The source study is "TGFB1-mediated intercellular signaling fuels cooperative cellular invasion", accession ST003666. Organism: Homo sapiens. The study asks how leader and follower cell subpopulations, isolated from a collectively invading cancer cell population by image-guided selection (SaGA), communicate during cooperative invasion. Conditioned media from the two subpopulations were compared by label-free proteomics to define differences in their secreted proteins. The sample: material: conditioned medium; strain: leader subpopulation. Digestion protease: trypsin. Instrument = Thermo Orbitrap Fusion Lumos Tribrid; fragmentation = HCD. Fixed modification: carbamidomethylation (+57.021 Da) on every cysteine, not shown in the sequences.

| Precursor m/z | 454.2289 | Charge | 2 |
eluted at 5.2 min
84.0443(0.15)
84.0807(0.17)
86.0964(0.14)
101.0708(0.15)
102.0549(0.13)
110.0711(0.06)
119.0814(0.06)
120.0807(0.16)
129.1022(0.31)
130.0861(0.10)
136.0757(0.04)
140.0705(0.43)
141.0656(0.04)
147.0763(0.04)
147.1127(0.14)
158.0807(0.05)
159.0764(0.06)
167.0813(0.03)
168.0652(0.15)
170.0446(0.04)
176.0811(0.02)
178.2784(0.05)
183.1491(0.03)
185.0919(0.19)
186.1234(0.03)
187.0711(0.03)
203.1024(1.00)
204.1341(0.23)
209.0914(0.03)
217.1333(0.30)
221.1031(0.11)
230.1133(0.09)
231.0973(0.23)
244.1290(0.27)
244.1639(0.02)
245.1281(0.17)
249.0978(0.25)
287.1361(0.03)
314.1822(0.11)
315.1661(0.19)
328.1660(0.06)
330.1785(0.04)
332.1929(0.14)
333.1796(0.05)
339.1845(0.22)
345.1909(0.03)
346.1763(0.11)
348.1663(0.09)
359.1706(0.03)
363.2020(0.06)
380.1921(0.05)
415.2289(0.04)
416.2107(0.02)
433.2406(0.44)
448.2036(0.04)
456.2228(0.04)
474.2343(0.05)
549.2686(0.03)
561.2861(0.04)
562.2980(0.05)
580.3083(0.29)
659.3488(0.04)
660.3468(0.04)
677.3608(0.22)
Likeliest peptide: TEPFTQGK
Reliability: 0.99
Formula: C40H62N10O14 | Mass error: -1.6 ppm | Matched intensity: 67% | Measured neutral mass: 906.443 Da
Peak labels: E-18 immonium 84.04; K-17 immonium 84.08; Q immonium 101.07; E immonium 102.05; F immonium 120.08; y1-18 129.10; y1-17 130.09; y1 147.11; y2-18 186.12; a2 203.10; y2 204.13; int PF-28 217.13; int TQ 230.11; b2 231.10; int PF 245.13; int TQG 287.14; y3-18 314.18; y3-17 315.17; int PFT-18 328.17; y6-18^2 330.18; y3 332.19; y6^2 339.18; int PFT 346.18; y4-18 415.23; y4-17 416.21; y4 433.24; int PFTQ 474.23; y5-18 562.30; y5 580.31; y6-18 659.35; y6 677.36